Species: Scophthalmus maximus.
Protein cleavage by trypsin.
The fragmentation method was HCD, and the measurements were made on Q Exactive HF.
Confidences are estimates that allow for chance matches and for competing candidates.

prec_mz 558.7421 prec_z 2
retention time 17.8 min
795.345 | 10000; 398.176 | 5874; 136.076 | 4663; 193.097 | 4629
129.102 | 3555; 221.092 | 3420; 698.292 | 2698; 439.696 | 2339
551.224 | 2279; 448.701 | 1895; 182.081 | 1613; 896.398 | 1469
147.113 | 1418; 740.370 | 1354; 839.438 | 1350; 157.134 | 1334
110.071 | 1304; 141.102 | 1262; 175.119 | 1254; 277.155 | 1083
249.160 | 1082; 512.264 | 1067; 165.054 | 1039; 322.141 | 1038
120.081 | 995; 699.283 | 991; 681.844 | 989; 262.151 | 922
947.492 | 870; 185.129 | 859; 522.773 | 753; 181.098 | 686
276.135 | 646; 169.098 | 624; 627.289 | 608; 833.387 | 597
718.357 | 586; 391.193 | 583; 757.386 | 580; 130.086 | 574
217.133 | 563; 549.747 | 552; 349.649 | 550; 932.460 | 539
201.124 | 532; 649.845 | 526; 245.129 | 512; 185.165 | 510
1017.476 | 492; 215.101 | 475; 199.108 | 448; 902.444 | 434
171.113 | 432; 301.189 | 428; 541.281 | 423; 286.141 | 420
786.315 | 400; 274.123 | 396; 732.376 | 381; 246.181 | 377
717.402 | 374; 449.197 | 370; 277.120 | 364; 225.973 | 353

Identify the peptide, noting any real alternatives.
{"GYTPFC[+57.0215]ESR": 0.99}

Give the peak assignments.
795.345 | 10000 [y6]; 398.176 | 5874 [y6++]; 136.076 | 4663 [imm(Y)]; 193.097 | 4629 [a2]
129.102 | 3555 [unassigned]; 221.092 | 3420 [b2]; 698.292 | 2698 [y5]; 439.696 | 2339 [y7-H2O++]
551.224 | 2279 [y4]; 448.701 | 1895 [y7++]; 182.081 | 1613 [unassigned]; 896.398 | 1469 [y7]
147.113 | 1418 [unassigned]; 740.370 | 1354 [unassigned]; 839.438 | 1350 [unassigned]; 157.134 | 1334 [unassigned]
110.071 | 1304 [unassigned]; 141.102 | 1262 [unassigned]; 175.119 | 1254 [y1]; 277.155 | 1083 [unassigned]
249.160 | 1082 [unassigned]; 512.264 | 1067 [unassigned]; 165.054 | 1039 [unassigned]; 322.141 | 1038 [b3]
120.081 | 995 [imm(F)]; 699.283 | 991 [unassigned]; 681.844 | 989 [unassigned]; 262.151 | 922 [y2]
947.492 | 870 [unassigned]; 185.129 | 859 [unassigned]; 522.773 | 753 [unassigned]; 181.098 | 686 [int(TP-H2O)]
276.135 | 646 [unassigned]; 169.098 | 624 [unassigned]; 627.289 | 608 [unassigned]; 833.387 | 597 [unassigned]
718.357 | 586 [unassigned]; 391.193 | 583 [y3]; 757.386 | 580 [unassigned]; 130.086 | 574 [unassigned]
217.133 | 563 [int(PF-CO)]; 549.747 | 552 [unassigned]; 349.649 | 550 [y5++]; 932.460 | 539 [unassigned]
201.124 | 532 [unassigned]; 649.845 | 526 [unassigned]; 245.129 | 512 [int(PF)]; 185.165 | 510 [unassigned]
1017.476 | 492 [unassigned]; 215.101 | 475 [unassigned]; 199.108 | 448 [int(TP)]; 902.444 | 434 [unassigned]
171.113 | 432 [int(TP-CO)]; 301.189 | 428 [unassigned]; 541.281 | 423 [unassigned]; 286.141 | 420 [unassigned]
786.315 | 400 [unassigned]; 274.123 | 396 [unassigned]; 732.376 | 381 [unassigned]; 246.181 | 377 [unassigned]
717.402 | 374 [unassigned]; 449.197 | 370 [unassigned]; 277.120 | 364 [unassigned]; 225.973 | 353 [unassigned]

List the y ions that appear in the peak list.
y1, y2, y3, y4, y5, y6 and y7.

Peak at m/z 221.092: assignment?
m/z 221.092 is due to b2, that is, the first 2 residues (GY), charge 1+.

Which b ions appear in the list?
b2 and b3.